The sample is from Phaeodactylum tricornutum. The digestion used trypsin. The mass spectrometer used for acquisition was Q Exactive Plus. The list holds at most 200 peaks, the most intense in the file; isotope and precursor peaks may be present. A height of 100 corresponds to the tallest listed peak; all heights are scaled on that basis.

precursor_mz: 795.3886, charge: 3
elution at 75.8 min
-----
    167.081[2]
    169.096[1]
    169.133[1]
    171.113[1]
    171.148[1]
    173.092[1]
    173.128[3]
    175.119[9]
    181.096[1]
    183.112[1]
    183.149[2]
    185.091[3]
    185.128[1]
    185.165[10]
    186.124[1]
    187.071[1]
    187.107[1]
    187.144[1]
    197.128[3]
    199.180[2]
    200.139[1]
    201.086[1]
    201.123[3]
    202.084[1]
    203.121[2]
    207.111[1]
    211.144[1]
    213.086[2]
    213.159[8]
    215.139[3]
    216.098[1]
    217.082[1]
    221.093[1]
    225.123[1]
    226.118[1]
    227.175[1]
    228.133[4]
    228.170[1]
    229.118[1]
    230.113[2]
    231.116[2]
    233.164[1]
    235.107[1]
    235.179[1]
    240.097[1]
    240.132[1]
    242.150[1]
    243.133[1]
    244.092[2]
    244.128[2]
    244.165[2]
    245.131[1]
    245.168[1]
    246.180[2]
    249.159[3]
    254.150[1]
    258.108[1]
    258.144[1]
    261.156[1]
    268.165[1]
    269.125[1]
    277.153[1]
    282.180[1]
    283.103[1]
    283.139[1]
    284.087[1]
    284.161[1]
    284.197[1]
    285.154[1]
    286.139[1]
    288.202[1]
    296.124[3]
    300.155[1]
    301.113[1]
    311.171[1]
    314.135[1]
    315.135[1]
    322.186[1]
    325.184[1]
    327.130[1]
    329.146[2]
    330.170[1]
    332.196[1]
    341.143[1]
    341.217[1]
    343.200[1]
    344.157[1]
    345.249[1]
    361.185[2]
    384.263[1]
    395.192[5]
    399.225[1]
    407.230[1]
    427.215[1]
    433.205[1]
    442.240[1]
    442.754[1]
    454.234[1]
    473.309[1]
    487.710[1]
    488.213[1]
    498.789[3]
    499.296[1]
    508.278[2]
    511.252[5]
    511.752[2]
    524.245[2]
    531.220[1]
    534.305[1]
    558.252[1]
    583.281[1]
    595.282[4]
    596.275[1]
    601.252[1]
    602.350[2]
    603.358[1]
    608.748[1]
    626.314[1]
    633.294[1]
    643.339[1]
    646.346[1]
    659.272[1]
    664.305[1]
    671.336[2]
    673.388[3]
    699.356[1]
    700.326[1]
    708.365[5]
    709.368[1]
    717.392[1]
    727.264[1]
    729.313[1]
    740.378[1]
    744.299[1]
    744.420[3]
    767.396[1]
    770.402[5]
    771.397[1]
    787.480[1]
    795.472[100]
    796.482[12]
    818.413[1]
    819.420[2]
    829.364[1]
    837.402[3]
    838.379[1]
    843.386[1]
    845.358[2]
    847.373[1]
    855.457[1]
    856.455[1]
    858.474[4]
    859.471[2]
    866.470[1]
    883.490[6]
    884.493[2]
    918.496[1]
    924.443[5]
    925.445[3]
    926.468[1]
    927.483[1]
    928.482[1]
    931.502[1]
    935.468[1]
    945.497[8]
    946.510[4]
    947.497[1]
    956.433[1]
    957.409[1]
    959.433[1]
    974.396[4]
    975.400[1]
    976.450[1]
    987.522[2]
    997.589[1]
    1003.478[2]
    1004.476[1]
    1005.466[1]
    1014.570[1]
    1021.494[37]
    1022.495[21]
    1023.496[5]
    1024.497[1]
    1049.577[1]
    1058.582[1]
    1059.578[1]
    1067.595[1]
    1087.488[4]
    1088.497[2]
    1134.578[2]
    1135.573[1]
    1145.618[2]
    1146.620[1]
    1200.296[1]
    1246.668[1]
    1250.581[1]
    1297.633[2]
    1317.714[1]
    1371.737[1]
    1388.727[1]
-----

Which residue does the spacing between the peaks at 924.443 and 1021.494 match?
The difference is 97.051, which corresponds to proline (P), residue mass 97.053.

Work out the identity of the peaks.
y9 (1021.494) | y9 13C (1022.495) | y1 (175.119) | y6 (708.365) | y8 (924.443) | y9 2+ (511.252) | y9 13C2 (1023.496) | b8 (974.396) | y5 (595.282) | b9 (1087.488) | y7 (837.402) | y8 13C (925.445) | internal-PSE-H2O (296.124) | y4 (524.245) | y10 (1134.578) | y9-H2O (1003.478) | a2 (203.121) | y9 2+ 13C (511.752) | y11 (1297.633) | b9 13C (1088.497) | b7 (845.358) | y3 (361.185) | b6 (659.272) | internal-PSE (314.135) | y6 13C (709.368) | y3-NH3 (344.157) | internal-IPSE (427.215) | b8 13C (975.400) | y9-H2O 13C (1004.476) | y9 13C3 (1024.497) | y10 13C (1135.573) | internal-QGD (301.113) | internal-VQG (285.154) | b5 (531.220) | y16-NH3 2+ (976.450) | y3 2+ (181.096)

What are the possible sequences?
MVQGDQWELYIPSELAYGER (probable, 90%)

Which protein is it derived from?
peptidylprolyl isomerase (PTTT1_LOCUS29469, A0A8J9S8U2), residues 88 to 107.